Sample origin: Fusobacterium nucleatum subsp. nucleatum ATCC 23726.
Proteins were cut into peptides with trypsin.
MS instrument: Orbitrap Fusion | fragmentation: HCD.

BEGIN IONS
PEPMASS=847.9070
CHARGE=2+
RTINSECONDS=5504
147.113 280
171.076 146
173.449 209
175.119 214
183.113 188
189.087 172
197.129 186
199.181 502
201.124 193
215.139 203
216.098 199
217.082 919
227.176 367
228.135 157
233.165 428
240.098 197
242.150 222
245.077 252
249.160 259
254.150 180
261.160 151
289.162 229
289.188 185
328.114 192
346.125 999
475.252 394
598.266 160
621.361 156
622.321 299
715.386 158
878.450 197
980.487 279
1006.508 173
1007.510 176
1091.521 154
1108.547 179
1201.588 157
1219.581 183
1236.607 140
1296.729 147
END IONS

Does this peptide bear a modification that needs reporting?
No reportable modification.

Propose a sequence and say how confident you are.
TDEIQQMNLFGEAAK, very high, 99%

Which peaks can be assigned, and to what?
147.113,y1
189.087,a2
201.124,y2-NH3
217.082,b2
228.135,int NL
233.165,int LF-CO
242.150,int IQ
245.077,int DE
261.160,int LF
289.188,y3
328.114,b3-H2O
346.125,b3
475.252,y5
622.321,y6
980.487,y9
1091.521,y10-NH3
1108.547,y10
1219.581,y11-NH3
1236.607,y11

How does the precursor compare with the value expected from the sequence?
That is an error of +0.8 ppm, since the calculated m/z is 847.9063.

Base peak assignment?
The ion b3 gives the peak at m/z 346.125; it corresponds to the first 3 residues (TDE), charge 1+.

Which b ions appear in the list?
b2 and b3.